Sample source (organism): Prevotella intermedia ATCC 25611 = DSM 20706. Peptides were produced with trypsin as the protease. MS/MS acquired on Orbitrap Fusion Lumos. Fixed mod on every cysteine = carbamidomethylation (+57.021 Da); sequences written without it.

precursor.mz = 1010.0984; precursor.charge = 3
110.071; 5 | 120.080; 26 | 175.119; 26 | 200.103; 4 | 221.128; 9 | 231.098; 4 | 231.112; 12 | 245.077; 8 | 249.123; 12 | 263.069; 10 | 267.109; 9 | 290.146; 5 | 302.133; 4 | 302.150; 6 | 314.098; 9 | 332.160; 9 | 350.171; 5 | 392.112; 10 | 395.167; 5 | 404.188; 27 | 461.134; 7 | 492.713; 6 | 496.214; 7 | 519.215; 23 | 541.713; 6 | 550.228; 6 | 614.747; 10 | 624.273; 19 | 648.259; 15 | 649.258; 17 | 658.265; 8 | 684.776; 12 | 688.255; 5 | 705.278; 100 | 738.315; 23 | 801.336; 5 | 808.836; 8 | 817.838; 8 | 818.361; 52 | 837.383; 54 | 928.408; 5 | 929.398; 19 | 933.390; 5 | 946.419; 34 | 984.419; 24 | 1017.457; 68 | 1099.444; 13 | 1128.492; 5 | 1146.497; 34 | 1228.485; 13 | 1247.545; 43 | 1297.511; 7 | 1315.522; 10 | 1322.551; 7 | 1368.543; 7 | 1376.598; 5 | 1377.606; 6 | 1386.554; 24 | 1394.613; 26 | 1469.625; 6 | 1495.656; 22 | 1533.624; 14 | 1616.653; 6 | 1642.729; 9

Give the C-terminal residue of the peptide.
Arginine, R.

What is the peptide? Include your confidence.
HEQTQNVM[Oxidation]DESAFTFTEAQLGEDNDR
Est. probability: 99%

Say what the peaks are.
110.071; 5 immonium H | 120.080; 26 immonium F | 175.119; 26 y1 | 200.103; 4 int AQ | 221.128; 9 int FT-CO | 231.098; 4 int TE | 231.112; 12 int FT-H2O | 245.077; 8 int DE | 249.123; 12 int FT | 263.069; 10 int M[Oxidation]D | 267.109; 9 b2 | 290.146; 5 y2 | 302.133; 4 int TEA | 302.150; 6 unassigned | 314.098; 9 unassigned | 332.160; 9 int TFT-H2O | 350.171; 5 int TFT | 392.112; 10 int M[Oxidation]DE | 395.167; 5 b3 | 404.188; 27 y3 | 461.134; 7 unassigned | 492.713; 6 b8++ | 496.214; 7 b4 | 519.215; 23 y4 | 541.713; 6 b9-NH3++ | 550.228; 6 b9++ | 614.747; 10 b10++ | 624.273; 19 b5 | 648.259; 15 y5 | 649.258; 17 b11-H2O++ | 658.265; 8 b11++ | 684.776; 12 b12-H2O++ | 688.255; 5 y6-NH3 | 705.278; 100 y6 | 738.315; 23 b6 | 801.336; 5 y7-NH3 | 808.836; 8 b14-H2O++ | 817.838; 8 b14++ | 818.361; 52 y7 | 837.383; 54 b7 | 928.408; 5 y8-H2O | 929.398; 19 y8-NH3 | 933.390; 5 b16-NH3++ | 946.419; 34 y8 | 984.419; 24 b8 | 1017.457; 68 y9 | 1099.444; 13 b9 | 1128.492; 5 y10-H2O | 1146.497; 34 y10 | 1228.485; 13 b10 | 1247.545; 43 y11 | 1297.511; 7 b11-H2O | 1315.522; 10 b11 | 1322.551; 7 b12-CH4SO | 1368.543; 7 b12-H2O | 1376.598; 5 y12-H2O | 1377.606; 6 y12-H2O isotope | 1386.554; 24 b12 | 1394.613; 26 y12 | 1469.625; 6 b13-CH4SO | 1495.656; 22 y13 | 1533.624; 14 b13 | 1616.653; 6 b14-H2O | 1642.729; 9 y14

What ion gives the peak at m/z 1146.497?
The ion y10 gives the peak at m/z 1146.497; it corresponds to the last 10 residues (EAQLGEDNDR), charge 1+.